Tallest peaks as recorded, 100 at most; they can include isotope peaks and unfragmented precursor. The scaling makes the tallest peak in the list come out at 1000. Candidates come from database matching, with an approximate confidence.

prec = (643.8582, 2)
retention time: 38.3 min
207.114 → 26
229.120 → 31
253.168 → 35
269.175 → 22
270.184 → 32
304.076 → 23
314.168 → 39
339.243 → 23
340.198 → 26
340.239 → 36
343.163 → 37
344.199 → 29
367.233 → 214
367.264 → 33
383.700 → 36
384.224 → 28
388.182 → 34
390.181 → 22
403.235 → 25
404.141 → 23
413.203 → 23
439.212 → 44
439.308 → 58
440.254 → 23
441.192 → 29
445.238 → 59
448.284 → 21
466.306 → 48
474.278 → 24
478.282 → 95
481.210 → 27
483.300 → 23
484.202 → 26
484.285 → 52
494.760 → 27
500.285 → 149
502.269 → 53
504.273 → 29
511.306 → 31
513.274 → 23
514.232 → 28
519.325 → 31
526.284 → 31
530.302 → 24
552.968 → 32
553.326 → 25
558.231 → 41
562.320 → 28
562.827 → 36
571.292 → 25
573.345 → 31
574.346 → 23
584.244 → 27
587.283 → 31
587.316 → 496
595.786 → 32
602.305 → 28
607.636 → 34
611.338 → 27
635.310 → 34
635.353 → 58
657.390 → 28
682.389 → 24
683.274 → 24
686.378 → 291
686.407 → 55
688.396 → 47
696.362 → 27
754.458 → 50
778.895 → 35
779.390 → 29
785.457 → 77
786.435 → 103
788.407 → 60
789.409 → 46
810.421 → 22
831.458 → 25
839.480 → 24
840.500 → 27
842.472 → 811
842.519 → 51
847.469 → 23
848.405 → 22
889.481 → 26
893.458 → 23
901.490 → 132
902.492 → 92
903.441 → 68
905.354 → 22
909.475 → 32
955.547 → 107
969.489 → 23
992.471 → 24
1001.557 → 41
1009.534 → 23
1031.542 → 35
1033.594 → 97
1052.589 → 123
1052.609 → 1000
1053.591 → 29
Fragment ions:
m/z 403.235: y3
m/z 500.285: y4
m/z 587.316: y5
m/z 686.378: y6
m/z 785.457: y7
m/z 842.472: y8
m/z 955.547: y9
m/z 478.282: y9^2+
m/z 1052.609: y10
m/z 562.320: y11^2+
m/z 445.238: b4
m/z 502.269: b5
m/z 384.224: y7-H2O^2+
m/z 553.326: y11-H2O^2+
m/z 682.389: b7-H2O
m/z 207.114: a2
m/z 635.353: precursor-NH3^2+
m/z 229.120: LD internal
m/z 367.233: PIGV internal
m/z 413.203: SPLD internal
m/z 562.827: y11^2+ iso1
Shortlist: {"YAPIGVVSPLDR": "firm"}
Precursor mass error: -0.9 ppm
Matched intensity: 56%
Bond coverage: 9 of 11
Source protein: UDP-N-acetylglucosamine 4,6-dehydratase/UDP-D-quinovosamine 4-dehydrogenase (CCNA_03316, A0A0H3CEK5)
Precursor neutral mass: 1285.702 Da
Stretches of unproven order: L10-R12

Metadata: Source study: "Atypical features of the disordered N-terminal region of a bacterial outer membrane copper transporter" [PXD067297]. Taxonomy: Caulobacter vibrioides NA1000. Sample conditions: strain: NA1000; medium: PYE. Proteolysis was carried out with trypsin. Instrument for these spectra: timsTOF Pro.